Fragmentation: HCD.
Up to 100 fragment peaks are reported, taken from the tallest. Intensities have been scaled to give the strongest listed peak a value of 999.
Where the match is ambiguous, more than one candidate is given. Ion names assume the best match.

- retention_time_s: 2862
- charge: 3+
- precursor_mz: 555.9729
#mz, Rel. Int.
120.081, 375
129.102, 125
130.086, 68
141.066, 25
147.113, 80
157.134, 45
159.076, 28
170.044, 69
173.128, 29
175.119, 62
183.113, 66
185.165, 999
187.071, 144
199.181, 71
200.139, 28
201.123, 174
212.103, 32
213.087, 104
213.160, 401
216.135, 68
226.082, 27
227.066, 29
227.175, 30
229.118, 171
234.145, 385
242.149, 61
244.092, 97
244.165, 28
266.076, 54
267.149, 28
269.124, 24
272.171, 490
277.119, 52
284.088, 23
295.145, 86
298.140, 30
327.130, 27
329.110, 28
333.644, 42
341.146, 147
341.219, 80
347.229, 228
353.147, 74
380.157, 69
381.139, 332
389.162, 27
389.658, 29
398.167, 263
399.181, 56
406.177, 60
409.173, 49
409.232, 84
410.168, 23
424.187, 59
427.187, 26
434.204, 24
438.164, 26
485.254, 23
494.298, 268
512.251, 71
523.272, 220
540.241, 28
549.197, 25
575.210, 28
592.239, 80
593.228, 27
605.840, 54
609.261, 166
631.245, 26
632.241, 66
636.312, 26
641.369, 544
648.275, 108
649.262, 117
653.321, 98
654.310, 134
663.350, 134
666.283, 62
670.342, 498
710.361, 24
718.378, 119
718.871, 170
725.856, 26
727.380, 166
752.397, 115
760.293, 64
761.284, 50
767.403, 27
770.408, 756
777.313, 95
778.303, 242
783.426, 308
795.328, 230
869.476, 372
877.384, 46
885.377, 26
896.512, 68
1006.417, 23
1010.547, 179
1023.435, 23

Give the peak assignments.
y1 = 175.119, y2 = 272.171, y3 = 409.232, y4 = 523.272, y5 = 670.342, y6 = 783.426, y7 = 896.512, y8 = 1010.547, y10^2+ = 605.840, y11^2+ = 663.350, y12^2+ = 727.380, y12^3+ = 485.254, b2 = 213.160, b3 = 341.219, b7 = 770.408, y5-NH3 = 653.321, y12-H2O^2+ = 718.378, y12-NH3^2+ = 718.871, b7-H2O = 752.397, a2 = 185.165, internal TV-CO = 173.128, internal TV-H2O = 183.113, internal LL-CO = 199.181, internal TV = 201.123, internal LL = 227.175, internal LQ = 242.149, internal QD = 244.092, internal FNH = 399.181, imm. F = 120.081

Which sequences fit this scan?
1. VLQDTVNLLFNHPR (prob. 0.99)
Probable second peptide in the scan: PDQGPNGEVEFFLSK, charge 3, m/z 555.27; its peaks: y1 = 147.113, b2 = 213.087, y2 = 234.145, b3 = 341.146, y3 = 347.229, b4 = 398.167, y4 = 494.298, b6 = 609.261, y5 = 641.369, b7 = 666.283, b8 = 795.328, y7 = 869.476, b10 = 1023.435